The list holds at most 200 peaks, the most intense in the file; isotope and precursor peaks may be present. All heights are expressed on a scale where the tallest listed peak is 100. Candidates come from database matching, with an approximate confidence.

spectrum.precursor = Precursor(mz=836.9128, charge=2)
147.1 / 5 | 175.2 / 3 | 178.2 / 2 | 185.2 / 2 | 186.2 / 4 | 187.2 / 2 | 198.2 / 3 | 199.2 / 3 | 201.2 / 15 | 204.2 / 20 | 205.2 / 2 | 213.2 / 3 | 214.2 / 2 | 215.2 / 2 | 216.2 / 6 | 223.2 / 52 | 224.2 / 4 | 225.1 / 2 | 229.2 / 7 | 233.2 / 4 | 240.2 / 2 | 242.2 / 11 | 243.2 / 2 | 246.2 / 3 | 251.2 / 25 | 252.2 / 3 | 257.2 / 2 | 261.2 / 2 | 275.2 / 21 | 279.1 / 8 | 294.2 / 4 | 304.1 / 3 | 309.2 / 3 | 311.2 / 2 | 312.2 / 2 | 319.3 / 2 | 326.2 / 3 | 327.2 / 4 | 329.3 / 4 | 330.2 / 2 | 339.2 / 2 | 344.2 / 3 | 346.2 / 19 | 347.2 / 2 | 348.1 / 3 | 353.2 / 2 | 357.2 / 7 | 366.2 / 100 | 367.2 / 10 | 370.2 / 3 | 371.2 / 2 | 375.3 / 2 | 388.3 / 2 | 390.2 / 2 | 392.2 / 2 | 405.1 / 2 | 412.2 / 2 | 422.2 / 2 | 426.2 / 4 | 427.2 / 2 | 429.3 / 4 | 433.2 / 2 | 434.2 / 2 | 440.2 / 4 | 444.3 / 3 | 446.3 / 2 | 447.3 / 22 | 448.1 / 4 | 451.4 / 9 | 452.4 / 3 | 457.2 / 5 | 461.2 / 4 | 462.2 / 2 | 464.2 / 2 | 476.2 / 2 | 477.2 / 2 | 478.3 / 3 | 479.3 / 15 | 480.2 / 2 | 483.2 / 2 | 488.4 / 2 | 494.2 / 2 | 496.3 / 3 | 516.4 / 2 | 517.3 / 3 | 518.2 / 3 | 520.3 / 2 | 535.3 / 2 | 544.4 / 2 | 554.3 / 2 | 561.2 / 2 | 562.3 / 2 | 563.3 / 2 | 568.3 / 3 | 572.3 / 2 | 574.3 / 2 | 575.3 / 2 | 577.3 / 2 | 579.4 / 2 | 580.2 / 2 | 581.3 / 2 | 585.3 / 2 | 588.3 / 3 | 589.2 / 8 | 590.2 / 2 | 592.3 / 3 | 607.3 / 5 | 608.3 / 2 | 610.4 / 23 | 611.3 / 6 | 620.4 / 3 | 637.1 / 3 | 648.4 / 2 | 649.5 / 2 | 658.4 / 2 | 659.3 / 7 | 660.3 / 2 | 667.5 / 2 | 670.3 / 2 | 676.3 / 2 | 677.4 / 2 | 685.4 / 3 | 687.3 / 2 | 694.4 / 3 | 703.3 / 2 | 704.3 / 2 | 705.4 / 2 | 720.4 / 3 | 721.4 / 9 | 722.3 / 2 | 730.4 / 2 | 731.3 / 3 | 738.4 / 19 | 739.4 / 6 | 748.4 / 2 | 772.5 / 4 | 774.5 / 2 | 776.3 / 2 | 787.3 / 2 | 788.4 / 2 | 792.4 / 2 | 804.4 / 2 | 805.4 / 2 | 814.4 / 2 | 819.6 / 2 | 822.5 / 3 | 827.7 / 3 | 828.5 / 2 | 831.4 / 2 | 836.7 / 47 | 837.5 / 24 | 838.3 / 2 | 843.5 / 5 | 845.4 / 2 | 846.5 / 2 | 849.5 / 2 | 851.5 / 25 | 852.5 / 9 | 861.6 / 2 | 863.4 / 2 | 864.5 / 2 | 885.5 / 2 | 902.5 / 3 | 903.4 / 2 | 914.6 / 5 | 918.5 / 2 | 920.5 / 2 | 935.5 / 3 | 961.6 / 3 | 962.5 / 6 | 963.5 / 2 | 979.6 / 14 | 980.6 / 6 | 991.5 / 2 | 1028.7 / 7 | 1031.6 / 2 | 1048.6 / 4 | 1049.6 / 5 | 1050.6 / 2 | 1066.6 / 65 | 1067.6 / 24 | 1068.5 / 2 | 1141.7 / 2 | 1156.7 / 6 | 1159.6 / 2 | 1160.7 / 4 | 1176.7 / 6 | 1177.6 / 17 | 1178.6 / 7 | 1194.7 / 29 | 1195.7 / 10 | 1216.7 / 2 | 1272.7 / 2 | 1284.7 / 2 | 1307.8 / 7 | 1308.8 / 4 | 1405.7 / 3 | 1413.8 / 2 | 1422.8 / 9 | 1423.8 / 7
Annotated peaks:
ion	m/z
y(1) +K	147.1
y(2) +G	204.2
y(3) +A	275.2
y(4) +A	346.2
y(5) +T	447.3
y(6) +Y	610.4
y(7) +Q	738.4
y(8) +L	851.5
y(9) +Q	979.6
y(10) +S	1066.6
y(11) +Q	1194.7
y(12) +L	1307.8
y(13) +D	1422.8
b(2) +SY	251.2
b(3) +D	366.2
b(4) +L	479.3
b(5) +Q	607.3
b(6) +S	694.4
b(7) +Q	822.5
b(8) +L	935.5
y(2)-H2O	186.2
y(4)-NH3	329.3
y(5)-H2O	429.3
y(6)-H2O	592.3
y(7)-H2O	720.4
y(7)-NH3	721.4
y(9)-H2O	961.6
y(9)-NH3	962.5
y(10)-H2O	1048.6
y(10)-NH3	1049.6
y(11)-H2O	1176.7
y(11)-NH3	1177.6
y(13)-NH3	1405.7
b(2)-H2O	233.2
b(3)-H2O	348.1
b(4)-H2O	461.2
a(2)	223.2
a(4)	451.4
b(5)-H2O or y(11)-H2O++	589.2
b(3) iso1	367.2
y(5) iso1	448.1
b(4) iso1	480.2
b(5) iso1	608.3
y(6) iso1	611.3
y(7)-NH3 iso1	722.3
y(7) iso1	739.4
y(8) iso1	852.5
y(9)-NH3 iso1	963.5
y(9) iso1	980.6
y(10)-NH3 iso1	1050.6
y(10) iso1	1067.6
y(11)-NH3 iso1	1178.6
y(11) iso1	1195.7
y(12) iso1	1308.8
y(13) iso1	1423.8
Ranking:
1) SYDLQSQLQYTAAGK 0.99
Formula: C73H113N19O26 | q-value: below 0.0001 | From protein: Nebulin (NEB, P20929) | Protein's organism: Homo sapiens

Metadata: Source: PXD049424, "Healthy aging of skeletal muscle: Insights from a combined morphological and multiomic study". The sample originates from Homo sapiens. Sample conditions: material: skeletal muscle biopsy; clinical group: healthy (no neuromuscular disorder); extract: whole tissue protein lysate, tryptic digest. Protein cleavage by trypsin. Run on Orbitrap Fusion Lumos, fragmented with HCD. Fragment m/z values are accurate only to about 0.5.